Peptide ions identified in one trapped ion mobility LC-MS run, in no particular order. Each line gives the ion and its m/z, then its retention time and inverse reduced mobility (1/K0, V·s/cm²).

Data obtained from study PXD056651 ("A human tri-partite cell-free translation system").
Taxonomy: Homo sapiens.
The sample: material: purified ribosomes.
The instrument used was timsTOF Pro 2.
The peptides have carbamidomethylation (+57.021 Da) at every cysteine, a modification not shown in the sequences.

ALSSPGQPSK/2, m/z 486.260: 14.5 min, 1/K0 0.806
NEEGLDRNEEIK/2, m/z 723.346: 20.3 min, 1/K0 0.987
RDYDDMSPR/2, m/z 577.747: 17.5 min, 1/K0 0.893
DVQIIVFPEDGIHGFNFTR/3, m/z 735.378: 62.6 min, 1/K0 0.945
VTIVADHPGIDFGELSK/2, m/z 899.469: 74.8 min, 1/K0 1.146
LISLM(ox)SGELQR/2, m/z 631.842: 67.9 min, 1/K0 0.914
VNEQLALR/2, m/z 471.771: 35.7 min, 1/K0 0.806
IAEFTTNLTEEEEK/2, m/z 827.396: 58.7 min, 1/K0 1.051
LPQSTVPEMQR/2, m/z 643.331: 42.0 min, 1/K0 0.923
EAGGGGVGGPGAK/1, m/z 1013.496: 10.2 min, 1/K0 1.195
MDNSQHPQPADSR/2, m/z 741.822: 9.7 min, 1/K0 0.987
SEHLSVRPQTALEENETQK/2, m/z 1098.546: 34.6 min, 1/K0 1.204
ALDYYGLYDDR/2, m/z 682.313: 65.4 min, 1/K0 0.980
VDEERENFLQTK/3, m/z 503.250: 34.6 min, 1/K0 0.764
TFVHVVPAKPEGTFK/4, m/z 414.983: 45.9 min, 1/K0 0.795
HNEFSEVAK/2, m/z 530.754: 18.6 min, 1/K0 0.842
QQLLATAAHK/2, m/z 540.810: 20.8 min, 1/K0 0.876
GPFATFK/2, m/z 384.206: 43.9 min, 1/K0 0.726
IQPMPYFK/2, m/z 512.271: 61.0 min, 1/K0 0.902
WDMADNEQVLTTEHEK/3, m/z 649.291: 54.6 min, 1/K0 0.946
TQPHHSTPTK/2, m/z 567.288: 4.3 min, 1/K0 0.863
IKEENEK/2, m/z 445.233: 3.0 min, 1/K0 0.768
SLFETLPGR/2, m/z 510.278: 64.2 min, 1/K0 0.817
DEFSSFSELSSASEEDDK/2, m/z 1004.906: 72.2 min, 1/K0 1.143
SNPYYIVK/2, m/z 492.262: 41.6 min, 1/K0 0.849
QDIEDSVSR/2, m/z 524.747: 22.6 min, 1/K0 0.850
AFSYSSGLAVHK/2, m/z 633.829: 41.4 min, 1/K0 0.967
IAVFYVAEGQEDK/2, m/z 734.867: 66.8 min, 1/K0 0.978
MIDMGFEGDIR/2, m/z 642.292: 72.4 min, 1/K0 0.933
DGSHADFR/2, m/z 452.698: 10.6 min, 1/K0 0.777
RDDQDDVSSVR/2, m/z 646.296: 12.6 min, 1/K0 0.913
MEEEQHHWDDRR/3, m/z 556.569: 11.0 min, 1/K0 0.753
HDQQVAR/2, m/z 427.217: 3.9 min, 1/K0 0.764
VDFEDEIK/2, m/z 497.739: 51.4 min, 1/K0 0.836
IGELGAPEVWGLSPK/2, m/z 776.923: 87.0 min, 1/K0 1.030
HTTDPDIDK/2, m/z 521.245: 10.5 min, 1/K0 0.833
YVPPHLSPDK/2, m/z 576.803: 31.3 min, 1/K0 0.899